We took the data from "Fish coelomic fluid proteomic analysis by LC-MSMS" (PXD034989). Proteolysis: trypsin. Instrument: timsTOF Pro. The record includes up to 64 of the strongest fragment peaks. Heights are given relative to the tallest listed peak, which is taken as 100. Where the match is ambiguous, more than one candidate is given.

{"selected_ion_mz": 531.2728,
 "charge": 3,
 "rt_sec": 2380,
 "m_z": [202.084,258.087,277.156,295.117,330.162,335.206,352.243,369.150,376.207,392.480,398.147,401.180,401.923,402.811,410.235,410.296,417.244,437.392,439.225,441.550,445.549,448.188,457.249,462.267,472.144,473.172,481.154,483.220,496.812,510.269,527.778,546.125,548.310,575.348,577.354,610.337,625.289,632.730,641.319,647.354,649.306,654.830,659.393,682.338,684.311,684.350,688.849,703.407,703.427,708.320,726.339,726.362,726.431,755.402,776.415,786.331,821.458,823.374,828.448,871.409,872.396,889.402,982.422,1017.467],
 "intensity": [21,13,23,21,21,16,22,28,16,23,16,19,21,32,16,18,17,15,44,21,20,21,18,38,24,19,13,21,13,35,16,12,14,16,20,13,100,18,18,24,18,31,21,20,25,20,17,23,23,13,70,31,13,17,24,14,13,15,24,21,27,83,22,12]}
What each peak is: y3 (439.23), b4 (462.27), y4 (510.27), b5 (575.35), y5 (625.29), b6 (703.41), y6-H2O (708.32), y6 (726.34), y7 (889.40), y8 (1017.47)
What it could be:
#1 KAVYLQYTDATYR, confident, 99%
Mass error: -4.8 ppm | Bonds covered: 7 of 12 | Measured neutral mass: 1590.797 Da | Residues whose order the peaks leave open: K1-Y4, T11-R13